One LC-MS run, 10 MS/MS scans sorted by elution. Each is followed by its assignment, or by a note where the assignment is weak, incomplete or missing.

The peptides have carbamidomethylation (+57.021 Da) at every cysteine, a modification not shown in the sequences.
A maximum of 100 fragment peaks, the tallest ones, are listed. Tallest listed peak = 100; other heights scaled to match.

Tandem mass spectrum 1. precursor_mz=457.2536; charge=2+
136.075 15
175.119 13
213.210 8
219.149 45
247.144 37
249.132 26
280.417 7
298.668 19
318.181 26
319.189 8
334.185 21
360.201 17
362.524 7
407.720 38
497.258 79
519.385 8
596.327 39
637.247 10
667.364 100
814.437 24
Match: VFAVHQGR
Reliability: 99%
Competing matches: none in contention
Molecular formula: C41H64N14O10; Calculated mass: 912.4930 Da; Share of listed intensity explained: 89%
Fragment matches: y6 667.364, y4 497.258, a2 219.149, y5 596.327, y7^2+ 407.720, b2 247.144, y4^2+ 249.132, b3 318.181, y7 814.437, y6^2+ 334.185, y5^2+ 298.668, y3 360.201, y1 175.119

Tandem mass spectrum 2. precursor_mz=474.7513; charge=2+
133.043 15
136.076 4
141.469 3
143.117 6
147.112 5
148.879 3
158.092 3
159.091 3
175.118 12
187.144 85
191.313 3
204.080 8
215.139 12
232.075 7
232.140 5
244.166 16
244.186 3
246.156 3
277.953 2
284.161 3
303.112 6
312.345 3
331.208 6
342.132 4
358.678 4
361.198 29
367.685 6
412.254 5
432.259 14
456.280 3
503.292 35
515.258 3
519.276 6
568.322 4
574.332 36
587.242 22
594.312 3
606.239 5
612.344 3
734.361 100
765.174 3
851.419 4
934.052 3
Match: LTCAAASVR
Reliability: 98%
Competing matches: none in contention
Molecular formula: C38H69N13O13S; Calculated mass: 947.4859 Da; Share of listed intensity explained: 68%
Fragment matches: y7 734.361, a2 187.144, y6 574.332, y5 503.292, imm. C(cam) 133.043, y4 432.259, b2 215.139, y1 175.118, internal CA-CO 204.080, internal CA 232.075, y7^2+ 367.685, internal CAA 303.112, y7-H2O^2+ 358.678, y1-NH3 158.092

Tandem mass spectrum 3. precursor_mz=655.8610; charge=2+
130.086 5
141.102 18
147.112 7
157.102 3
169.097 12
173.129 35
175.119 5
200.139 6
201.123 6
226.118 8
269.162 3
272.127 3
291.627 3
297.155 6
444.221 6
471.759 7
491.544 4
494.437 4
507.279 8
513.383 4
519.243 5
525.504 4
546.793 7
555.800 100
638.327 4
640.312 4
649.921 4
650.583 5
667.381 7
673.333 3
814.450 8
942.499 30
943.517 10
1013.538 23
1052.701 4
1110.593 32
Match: SIPAGAFTQYKK
Reliability: 99%
Competing matches: none in contention
Molecular formula: C61H95N15O17; Calculated mass: 1309.7030 Da; Share of listed intensity explained: 80%
Fragment matches: y10^2+ 555.800, a2 173.129, y10 1110.593, y8 942.499, y9 1013.538, internal PA-CO 141.102, internal PA 169.097, y9^2+ 507.279, y6 814.450, internal PAG 226.118, y1 147.112, y8^2+ 471.759, y10-H2O^2+ 546.793, y5 667.381, internal PAGAF 444.221, internal PAGA 297.155, b2 201.123, y1-NH3 130.086

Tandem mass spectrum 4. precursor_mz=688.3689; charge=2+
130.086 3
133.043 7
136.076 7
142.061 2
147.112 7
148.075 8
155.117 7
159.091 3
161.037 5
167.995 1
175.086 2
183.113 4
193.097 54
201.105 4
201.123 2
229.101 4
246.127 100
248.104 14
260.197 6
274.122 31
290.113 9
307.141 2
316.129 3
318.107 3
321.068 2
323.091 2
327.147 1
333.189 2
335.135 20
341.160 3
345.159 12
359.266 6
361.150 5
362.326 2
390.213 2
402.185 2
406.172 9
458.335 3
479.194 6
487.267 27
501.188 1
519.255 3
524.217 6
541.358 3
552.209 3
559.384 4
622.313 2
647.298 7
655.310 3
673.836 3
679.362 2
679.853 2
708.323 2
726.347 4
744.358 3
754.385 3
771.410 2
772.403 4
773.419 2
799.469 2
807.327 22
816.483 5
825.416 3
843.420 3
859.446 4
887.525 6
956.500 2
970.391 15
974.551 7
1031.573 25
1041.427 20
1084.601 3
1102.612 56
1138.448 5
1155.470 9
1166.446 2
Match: CIAGSAQETVVLK
Reliability: 99%
Competing matches: none in contention
Molecular formula: C58H102N16O20S; Calculated mass: 1374.7177 Da; Share of listed intensity explained: 46%
Fragment matches: a2 246.127, y11 1102.612, b2 274.122, y10 1031.573, b3 345.159, y9 974.551, y1 147.112, a1 133.043, y8 887.525, y3 359.266, y2 260.197, y7 816.483, internal TV-H2O 183.113, y5 559.384, y4 458.335, y11-H2O 1084.601, y1-NH3 130.086, p-H2O^2+ 679.362, p-NH3^2+ 679.853, b4 402.185, internal TV 201.123, b3-H2O 327.147

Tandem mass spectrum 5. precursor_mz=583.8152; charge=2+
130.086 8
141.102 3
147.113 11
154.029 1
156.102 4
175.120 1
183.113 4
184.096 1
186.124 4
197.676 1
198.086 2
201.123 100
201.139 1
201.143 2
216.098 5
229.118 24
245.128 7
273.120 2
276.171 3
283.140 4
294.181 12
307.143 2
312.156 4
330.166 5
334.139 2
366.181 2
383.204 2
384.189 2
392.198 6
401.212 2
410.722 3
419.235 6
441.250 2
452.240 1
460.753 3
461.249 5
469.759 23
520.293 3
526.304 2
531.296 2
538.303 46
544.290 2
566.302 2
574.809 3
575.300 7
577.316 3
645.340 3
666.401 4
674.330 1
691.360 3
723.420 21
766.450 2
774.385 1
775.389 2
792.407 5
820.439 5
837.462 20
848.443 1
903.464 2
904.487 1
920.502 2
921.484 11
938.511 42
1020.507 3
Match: DITNGKPFFK
Reliability: 99%
Competing matches: none in contention
Molecular formula: C55H83N13O15; Calculated mass: 1165.6132 Da; Share of listed intensity explained: 86%
Fragment matches: a2 201.123, y4 538.303, y8 938.511, b2 229.118, y8^2+ 469.759, y6 723.420, y7 837.462, y2 294.181, y8-NH3 921.484, y1 147.113, y1-NH3 130.086, internal PF 245.128, p-NH3^2+ 575.300, internal PFF 392.198, y7^2+ 419.235, b3 330.166, y8-NH3^2+ 461.249, internal TN 216.098, y7-NH3 820.439, y5 666.401, b3-H2O 312.156, internal GK 186.124, y2-H2O 276.171, y7-NH3^2+ 410.722, y4-H2O 520.293, y8-H2O^2+ 460.753, b9 1020.507, p-H2O^2+ 574.809, y3 441.250, y8-H2O 920.502, internal TNG 273.120, y9^2+ 526.304, internal TNGK 401.212, internal TN-H2O 198.086

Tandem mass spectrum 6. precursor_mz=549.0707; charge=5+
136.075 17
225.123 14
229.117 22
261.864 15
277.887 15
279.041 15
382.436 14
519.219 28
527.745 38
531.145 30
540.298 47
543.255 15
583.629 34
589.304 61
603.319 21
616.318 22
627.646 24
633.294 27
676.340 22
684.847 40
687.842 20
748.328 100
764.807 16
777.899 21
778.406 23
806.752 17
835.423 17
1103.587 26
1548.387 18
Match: FRAEEDIDPNSVHSVPRGDLDGSTK
Reliability: 90%
Competing matches: none in contention
Molecular formula: C115H181N35O43; Calculated mass: 2740.3052 Da; Share of listed intensity explained: 46%
Fragment matches: b6 748.328, y17^3+ 589.304, y13^2+ 684.847, b5 633.294, y18^3+ 627.646, y15^2+ iso1 778.406, y13-NH3^2+ 676.340, y12^2+ 616.318, internal DI 229.117, y15^2+ 777.899

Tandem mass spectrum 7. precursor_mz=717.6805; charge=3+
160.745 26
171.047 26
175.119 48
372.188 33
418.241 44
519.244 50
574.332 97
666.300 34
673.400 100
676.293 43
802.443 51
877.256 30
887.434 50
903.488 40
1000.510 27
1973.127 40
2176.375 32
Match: FGPRGDGSLSCNTEVGVGVSR
Reliability: 90%
Competing matches: none in contention
Molecular formula: C88H143N29O32S; Calculated mass: 2150.0175 Da; Share of listed intensity explained: 64%
Fragment matches: y7 673.400, y6 574.332, y8 802.443, b9 887.434, y1 175.119, y4 418.241, y9 903.488, b13-H2O^2+ 666.300, y10-NH3 1000.510

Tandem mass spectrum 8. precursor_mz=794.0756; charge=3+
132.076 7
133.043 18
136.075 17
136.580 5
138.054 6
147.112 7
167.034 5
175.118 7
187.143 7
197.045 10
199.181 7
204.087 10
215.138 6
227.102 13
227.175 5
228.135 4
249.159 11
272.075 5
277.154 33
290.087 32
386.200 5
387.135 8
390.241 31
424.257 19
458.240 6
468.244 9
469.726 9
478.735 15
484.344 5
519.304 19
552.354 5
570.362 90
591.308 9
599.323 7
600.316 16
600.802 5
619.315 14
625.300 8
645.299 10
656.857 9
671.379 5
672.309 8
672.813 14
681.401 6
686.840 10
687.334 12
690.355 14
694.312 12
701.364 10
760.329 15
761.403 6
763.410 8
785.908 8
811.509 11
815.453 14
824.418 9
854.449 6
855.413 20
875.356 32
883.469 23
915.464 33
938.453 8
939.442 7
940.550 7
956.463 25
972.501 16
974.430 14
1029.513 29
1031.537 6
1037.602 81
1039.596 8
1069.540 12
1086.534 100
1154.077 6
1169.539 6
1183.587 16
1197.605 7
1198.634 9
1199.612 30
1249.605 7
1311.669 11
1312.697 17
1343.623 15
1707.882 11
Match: KFTTM[+15.9949]MVTLNCPELQPPTKK
Reliability: 85%
Competing matches: KFTTMM[+15.9949]VTLNCPELQPPTKK (confidence 15%)
Too few site-determining ions to place the modification firmly.
Molecular formula: C104H174N26O31S3; Calculated mass: 2379.2000 Da; Share of listed intensity explained: 36%
Fragment matches for the first candidate: y5 570.362, y9 1037.602, b8 956.463, b7 855.413, y9^2+ 519.304, internal PPTK 424.257, imm. C(cam) 133.043, b10 1183.587, b11 1343.623, b8^2+ 478.735, b9 1069.540, y11 1311.669, y7 811.509, b8-H2O^2+ 469.726, internal PELQ 468.244, internal CPE 387.135, b11^2+ 672.309, b5 625.300, b8-H2O 938.453, y13^2+ 763.410, y1 147.112, y10^2+ 599.323, y8 940.550, b8-NH3 939.442, y6-NH3 681.401, y5-H2O 552.354
Probably mixed in: YLLLGGGPGAAAGSTAGR/2 at m/z 794.93, with y1 175.118, b2 277.154, b3 390.241, y7 619.315, y8 690.355, y11 915.464, y13 1029.513, y14 1086.534, y15 1199.612, y16 1312.697

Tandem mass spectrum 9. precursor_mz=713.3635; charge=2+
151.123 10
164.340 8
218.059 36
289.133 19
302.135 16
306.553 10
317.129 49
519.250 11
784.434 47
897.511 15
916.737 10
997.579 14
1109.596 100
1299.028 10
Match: CGVPDLPDVLNAR
Reliability: 90%
Competing matches: none in contention
Molecular formula: C60H100N18O20S; Calculated mass: 1424.7082 Da; Share of listed intensity explained: 75%
Fragment matches: y10 1109.596, b3 317.129, y7 784.434, b2 218.059, a3 289.133, y8 897.511

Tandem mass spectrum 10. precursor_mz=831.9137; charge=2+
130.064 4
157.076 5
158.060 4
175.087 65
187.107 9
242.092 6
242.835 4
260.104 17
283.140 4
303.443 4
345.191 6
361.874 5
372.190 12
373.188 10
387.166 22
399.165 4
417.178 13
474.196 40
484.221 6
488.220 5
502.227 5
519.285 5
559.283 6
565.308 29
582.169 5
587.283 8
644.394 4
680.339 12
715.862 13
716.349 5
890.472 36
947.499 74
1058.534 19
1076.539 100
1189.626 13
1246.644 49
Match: [+42.0106]-M[+15.9949]VGAGISTPSGIPDFR
Reliability: 60%
Competing matches: none of these (confidence 40%)
Fragment matches: y10 1076.539, y12 1246.644, b5 474.196, y10-H2O 1058.534, y11 1189.626, b4 417.178, b6 587.283, b4-H2O 399.165

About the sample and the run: Sampled organism(s): Mus musculus. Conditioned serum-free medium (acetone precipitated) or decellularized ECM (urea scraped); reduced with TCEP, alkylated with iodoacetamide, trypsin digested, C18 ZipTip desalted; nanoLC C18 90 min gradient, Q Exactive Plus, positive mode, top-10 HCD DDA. The digestion used trypsin. Acquired with HCD fragmentation.